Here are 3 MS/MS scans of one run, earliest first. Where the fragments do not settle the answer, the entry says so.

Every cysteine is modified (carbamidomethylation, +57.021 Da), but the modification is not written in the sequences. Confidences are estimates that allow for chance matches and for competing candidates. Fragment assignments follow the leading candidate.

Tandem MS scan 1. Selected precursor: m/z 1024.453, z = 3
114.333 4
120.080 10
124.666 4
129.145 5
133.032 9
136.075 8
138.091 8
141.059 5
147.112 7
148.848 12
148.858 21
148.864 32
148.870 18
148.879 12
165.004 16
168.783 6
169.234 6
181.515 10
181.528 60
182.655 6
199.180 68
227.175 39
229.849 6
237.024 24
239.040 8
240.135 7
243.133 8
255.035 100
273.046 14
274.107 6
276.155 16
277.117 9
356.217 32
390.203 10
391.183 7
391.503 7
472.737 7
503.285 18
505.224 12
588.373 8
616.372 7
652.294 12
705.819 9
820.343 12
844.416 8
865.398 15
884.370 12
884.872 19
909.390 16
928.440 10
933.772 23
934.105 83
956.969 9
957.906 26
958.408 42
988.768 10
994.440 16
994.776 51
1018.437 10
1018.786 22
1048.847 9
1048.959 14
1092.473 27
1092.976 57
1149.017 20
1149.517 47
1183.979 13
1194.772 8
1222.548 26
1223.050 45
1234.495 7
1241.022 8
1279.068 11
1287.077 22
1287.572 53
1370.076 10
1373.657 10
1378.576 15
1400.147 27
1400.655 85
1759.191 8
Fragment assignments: none made
Best candidate: no confident match

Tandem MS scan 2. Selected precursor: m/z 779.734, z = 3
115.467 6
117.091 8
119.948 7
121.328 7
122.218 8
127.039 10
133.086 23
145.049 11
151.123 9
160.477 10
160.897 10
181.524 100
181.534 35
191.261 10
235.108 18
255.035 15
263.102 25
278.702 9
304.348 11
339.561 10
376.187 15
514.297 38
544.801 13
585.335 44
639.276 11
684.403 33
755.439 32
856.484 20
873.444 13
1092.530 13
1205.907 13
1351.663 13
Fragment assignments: none made
Best candidate: unknown

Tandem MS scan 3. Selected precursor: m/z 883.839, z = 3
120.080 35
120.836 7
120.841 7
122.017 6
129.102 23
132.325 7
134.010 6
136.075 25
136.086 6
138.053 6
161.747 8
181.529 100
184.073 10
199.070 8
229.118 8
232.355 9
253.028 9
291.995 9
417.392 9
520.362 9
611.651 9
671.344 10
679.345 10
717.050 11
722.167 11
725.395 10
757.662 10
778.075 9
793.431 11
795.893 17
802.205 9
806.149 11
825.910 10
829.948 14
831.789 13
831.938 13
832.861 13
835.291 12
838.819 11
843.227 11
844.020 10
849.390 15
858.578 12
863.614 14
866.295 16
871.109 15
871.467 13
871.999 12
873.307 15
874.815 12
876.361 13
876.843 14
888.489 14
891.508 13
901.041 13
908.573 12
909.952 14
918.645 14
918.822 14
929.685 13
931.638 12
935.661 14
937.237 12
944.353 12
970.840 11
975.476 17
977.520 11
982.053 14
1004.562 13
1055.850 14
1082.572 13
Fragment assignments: none made
Best candidate: none found

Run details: The sample analysed here came from Homo sapiens. Sample conditions: strain: K562; material: whole cells; treatment: in vivo crosslinking with DSBSO; dose: 2 mM DSBSO; extract: DBCO bead affinity enrichment of crosslinked peptides, size exclusion fractionation; fraction: SEC fraction 10. Proteins were proteolysed with trypsin. Instrument: Orbitrap Eclipse, HCD.